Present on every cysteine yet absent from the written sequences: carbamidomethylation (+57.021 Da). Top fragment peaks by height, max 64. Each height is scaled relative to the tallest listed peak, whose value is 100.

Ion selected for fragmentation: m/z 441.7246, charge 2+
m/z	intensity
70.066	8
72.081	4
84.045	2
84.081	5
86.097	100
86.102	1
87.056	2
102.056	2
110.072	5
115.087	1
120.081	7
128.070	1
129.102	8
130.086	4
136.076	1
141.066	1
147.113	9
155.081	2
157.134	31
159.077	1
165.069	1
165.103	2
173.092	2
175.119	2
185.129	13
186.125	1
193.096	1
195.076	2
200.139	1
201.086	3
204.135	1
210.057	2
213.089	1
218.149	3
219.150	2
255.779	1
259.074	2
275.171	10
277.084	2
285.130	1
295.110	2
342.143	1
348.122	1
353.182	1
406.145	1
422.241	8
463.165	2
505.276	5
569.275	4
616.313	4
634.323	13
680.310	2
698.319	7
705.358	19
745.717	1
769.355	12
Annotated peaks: y1 +K (147.113), y2 +A (218.149), y3 +G (275.171), y4 +F (422.241), y5 +M(ox) (569.275), y6 +E (698.319), y7 +A (769.355), b2 +LA (185.129), y1-H2O (129.102), y1-NH3 (130.086), y2-H2O (200.139), y5-CH4SO (505.276), y6-CH4SO (634.323), y6-H2O (680.310), y7-CH4SO (705.358), a2 (157.134), internal AE-CO (173.092), internal AE (201.086), internal EM(ox)-H2O (259.074), internal EM(ox) (277.084), internal M(ox)F (295.110), internal AEM(ox) (348.122), immonium E-H2O (84.045), immonium K-NH3 (84.081), immonium L/I (86.097), immonium E (102.056), immonium F (120.081)
Peptide call: LAEM(ox)FGAK
Conf.: high
Alternatives: none in contention
Monoisotopic mass: 881.4317 Da; Matched intensity: 83%; Bond coverage: 7 of 7; Species: Caenorhabditis elegans; Order taken from the database: none

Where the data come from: Organisms in this study: Caenorhabditis elegans and Homo sapiens. Protein cleavage by trypsin. Precursors were fragmented using HCD; instrument: Q Exactive HF.